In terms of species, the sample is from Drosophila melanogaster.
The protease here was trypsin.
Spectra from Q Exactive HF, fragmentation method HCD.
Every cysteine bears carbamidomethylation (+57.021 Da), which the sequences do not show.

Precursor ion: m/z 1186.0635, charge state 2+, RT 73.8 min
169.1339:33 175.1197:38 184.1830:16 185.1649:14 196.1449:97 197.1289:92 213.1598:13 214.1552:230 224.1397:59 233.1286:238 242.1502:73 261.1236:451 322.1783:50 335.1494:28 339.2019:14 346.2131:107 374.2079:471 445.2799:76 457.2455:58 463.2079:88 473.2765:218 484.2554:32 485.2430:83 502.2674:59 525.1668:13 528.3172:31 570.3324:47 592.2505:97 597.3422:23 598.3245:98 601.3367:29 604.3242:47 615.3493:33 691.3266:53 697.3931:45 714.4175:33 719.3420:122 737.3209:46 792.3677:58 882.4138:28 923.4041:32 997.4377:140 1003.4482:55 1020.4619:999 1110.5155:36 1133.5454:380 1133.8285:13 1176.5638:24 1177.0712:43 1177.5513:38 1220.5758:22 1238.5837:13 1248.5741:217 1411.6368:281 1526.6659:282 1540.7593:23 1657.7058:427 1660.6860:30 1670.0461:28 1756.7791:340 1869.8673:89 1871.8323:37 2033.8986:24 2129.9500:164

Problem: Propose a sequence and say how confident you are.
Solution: QIPYIVMDYDIPMTVEQCR
Probability correct: 99%

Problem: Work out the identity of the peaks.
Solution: 175.1197 = y1; 185.1649 = int IV-28; 213.1598 = int IV; 214.1552 = a2; 224.1397 = b2-18; 233.1286 = int PY-28; 242.1502 = b2; 261.1236 = int PY; 322.1783 = b3-17; 335.1494 = y2; 339.2019 = b3; 374.2079 = int IPY; 463.2079 = y3; 473.2765 = int PYIV; 484.2554 = b4-18; 485.2430 = b4-17; 502.2674 = b4; 525.1668 = int MDYD; 592.2505 = y4; 597.3422 = b5-18; 598.3245 = b5-17; 615.3493 = b5; 691.3266 = y5; 697.3931 = b6-17; 714.4175 = b6; 719.3420 = int PYIVMD; 792.3677 = y6; 923.4041 = y7; 1003.4482 = y8-17; 1020.4619 = y8; 1133.5454 = y9; 1177.0712 = p-18^2+; 1177.5513 = p-17^2+; 1220.5758 = b10-18; 1238.5837 = b10; 1248.5741 = y10; 1411.6368 = y11; 1526.6659 = y12; 1657.7058 = y13; 1756.7791 = y14; 1869.8673 = y15; 2129.9500 = y17

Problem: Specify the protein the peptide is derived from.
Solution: NADH dehydrogenase [ubiquinone] 1 alpha subcomplex subunit 6 (ND-B14, Q7JZK1), residues 39 to 57.

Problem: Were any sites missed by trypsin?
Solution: The peptide contains none.